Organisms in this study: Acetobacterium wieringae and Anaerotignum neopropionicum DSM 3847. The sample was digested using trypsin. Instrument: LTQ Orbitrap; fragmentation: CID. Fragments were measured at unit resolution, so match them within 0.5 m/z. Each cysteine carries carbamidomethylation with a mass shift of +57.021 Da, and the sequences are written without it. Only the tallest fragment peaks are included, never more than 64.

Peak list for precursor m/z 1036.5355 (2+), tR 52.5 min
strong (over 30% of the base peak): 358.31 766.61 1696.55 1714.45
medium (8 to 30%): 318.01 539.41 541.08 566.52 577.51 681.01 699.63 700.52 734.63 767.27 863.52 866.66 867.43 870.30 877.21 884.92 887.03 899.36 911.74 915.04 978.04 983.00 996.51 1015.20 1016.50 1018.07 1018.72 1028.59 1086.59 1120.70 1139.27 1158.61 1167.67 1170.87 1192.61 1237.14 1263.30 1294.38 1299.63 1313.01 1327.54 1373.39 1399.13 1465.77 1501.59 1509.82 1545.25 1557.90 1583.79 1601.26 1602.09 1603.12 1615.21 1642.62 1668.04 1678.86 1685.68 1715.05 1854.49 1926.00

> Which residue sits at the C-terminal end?
Lysine, written K.

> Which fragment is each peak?
358.31 is y3, 699.63 is y6, 700.52 is y6 isotope, 1028.59 is y9, 1583.79 is b15-18, 1715.05 is b16, 1926.00 is b18

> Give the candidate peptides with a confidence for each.
WSIATDAVEALTDEVIPNK [0.99]

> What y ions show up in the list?
y3, y6 and y9.

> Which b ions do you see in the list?
b16 and b18.

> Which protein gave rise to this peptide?
Cellulosome-anchoring protein (ancA_4, A0A136WF80, Anaerotignum neopropionicum), residues 156 to 174.